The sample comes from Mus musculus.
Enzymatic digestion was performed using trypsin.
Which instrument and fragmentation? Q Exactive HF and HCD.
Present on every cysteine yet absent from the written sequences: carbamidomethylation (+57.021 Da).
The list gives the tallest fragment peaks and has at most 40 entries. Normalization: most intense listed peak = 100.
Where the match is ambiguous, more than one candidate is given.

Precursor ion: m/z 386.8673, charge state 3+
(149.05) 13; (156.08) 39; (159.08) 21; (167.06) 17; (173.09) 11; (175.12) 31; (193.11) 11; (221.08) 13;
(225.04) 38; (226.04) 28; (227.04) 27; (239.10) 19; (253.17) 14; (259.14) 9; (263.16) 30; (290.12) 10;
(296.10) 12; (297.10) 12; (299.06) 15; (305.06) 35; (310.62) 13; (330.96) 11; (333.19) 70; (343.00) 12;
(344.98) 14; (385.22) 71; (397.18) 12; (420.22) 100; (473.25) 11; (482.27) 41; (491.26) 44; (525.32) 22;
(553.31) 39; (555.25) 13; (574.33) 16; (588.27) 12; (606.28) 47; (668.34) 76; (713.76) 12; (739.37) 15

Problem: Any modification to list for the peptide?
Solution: No.

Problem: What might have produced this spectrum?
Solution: LRDPADASGTR
Assignment confidence: confident
Runners-up: n/a

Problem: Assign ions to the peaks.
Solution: internal AS 159.08, y1 175.12, b3(2+) 193.11, b2-NH3 253.17, y2-NH3 259.14, y3 333.19, b3 385.22, y4 420.22, y5-H2O 473.25, b4 482.27, y5 491.26, a5 525.32, b5 553.31, y6-H2O 588.27, y6 606.28, b6 668.34, b7 739.37

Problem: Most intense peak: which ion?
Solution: The annotation at m/z 420.22 is y4, which stands for the last 4 residues (SGTR), charge 1+.

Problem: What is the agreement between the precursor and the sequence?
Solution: Theoretical m/z = 386.8669, thus error = +1.0 ppm.

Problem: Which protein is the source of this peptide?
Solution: Secretogranin-1 (Chgb, P16014), residues 86 to 96.

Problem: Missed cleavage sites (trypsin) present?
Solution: Yes, 1: after R2.